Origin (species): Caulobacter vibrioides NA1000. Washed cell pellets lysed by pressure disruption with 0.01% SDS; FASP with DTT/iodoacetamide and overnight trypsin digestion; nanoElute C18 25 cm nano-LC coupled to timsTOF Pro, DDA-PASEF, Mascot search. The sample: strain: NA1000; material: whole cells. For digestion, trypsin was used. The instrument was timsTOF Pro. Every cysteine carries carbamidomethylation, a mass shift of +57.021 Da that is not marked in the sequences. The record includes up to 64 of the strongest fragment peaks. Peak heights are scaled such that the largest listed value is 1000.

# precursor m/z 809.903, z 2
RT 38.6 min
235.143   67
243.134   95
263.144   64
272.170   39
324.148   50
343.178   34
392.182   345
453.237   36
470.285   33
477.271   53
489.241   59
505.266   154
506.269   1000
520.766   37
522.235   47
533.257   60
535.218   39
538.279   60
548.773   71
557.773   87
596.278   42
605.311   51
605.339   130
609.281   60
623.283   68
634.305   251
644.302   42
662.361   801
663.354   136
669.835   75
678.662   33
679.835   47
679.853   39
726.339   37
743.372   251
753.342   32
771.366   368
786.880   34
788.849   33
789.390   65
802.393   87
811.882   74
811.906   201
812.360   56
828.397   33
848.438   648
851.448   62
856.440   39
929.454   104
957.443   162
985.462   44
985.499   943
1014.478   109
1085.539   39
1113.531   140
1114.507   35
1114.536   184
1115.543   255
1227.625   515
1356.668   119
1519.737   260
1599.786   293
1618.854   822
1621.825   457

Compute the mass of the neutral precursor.
Result 1617.791 Da; calc: (m/z − 1.00728) × 2.

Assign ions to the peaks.
y4 506.27; y5 605.34; y6 662.36; y7 848.44; y8 985.50; y9 1114.54; y9++ 557.77; y10 1227.63; y11 1356.67; y12 1519.74; b3 392.18; b4 505.27; b5 634.31; b6 771.37; b7 957.44; b8 1014.48; b9 1113.53; y4-NH3 489.24; y9-H2O++ 548.77; y10-H2O++ 605.31; y11-H2O++ 669.84; a2 235.14; a4 477.27; a6 743.37; a7 929.45; a9 1085.54; internal EL 243.13; internal WGV 343.18; y9 isotope 1115.54

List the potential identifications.
VYELEHWGVPFSR [firm]

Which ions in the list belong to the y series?
y4, y5, y6, y7, y8, y9, y10, y11 and y12.

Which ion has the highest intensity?
m/z 506.269 is identified as y4, representing the last 4 residues (PFSR), charge 1+.